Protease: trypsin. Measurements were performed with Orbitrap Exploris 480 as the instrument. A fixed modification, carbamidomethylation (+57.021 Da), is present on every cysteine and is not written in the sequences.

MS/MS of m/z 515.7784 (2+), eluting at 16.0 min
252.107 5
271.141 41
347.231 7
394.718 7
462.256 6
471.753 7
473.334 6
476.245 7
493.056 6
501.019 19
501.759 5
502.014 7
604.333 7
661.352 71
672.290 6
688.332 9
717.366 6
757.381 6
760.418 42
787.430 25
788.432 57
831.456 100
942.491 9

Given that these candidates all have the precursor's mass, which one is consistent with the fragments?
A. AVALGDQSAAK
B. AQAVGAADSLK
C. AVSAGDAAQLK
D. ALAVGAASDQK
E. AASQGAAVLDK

AQAVGAADSLK, listed as B.

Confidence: 0.99
Explained peaks: y3 (347.231), y4 (462.256), y6 (604.333), y7 (661.352), y8 (760.418), y9 (831.456), b3 (271.141), y10-NH3 (942.491), y10-NH3 2+ (471.753)